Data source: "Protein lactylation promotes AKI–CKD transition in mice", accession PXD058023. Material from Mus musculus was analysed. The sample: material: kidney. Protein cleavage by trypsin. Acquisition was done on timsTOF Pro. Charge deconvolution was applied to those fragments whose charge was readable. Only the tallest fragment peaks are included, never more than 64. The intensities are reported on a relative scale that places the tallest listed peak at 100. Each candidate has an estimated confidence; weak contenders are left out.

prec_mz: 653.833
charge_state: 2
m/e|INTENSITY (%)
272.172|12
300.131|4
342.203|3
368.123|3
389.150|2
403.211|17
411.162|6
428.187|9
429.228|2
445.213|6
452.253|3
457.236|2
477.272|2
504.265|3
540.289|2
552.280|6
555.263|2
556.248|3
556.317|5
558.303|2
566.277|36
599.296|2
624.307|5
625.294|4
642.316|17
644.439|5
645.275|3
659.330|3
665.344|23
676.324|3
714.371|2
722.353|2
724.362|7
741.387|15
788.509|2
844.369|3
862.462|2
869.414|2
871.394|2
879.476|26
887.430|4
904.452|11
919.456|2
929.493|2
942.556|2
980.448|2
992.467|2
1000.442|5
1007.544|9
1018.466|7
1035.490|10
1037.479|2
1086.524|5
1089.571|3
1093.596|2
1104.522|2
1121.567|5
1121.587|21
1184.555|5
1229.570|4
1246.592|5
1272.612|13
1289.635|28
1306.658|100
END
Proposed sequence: ANNQK(hib)VYMPR
Estimated probability: 90%
Molecular formula: C56H91N17O17S | Calculated monoisotopic mass: 1305.6500 Da | Explained intensity: 66% | Protein match: Spectrin beta chain, non-erythrocytic 1 (Sptbn1, Q62261) | Organism: Mus musculus | Precursor neutral mass: 1305.651 Da
Explained peaks:
ion	m/z
y2	272.172
y3	403.211
y4	566.277
y5	665.344
y6	879.476
y7	1007.544
y7^2	504.265
y8	1121.567
b3	300.131
b4	428.187
b5	642.316
b6	741.387
b7	904.452
b8	1035.490
y6-NH3	862.462
b4-NH3	411.162
b5-H2O	624.307
b5-NH3	625.294
b6-NH3	724.362
b7-NH3	887.430
b8-NH3	1018.466
parent	1306.658
int. K(hib)VY	477.272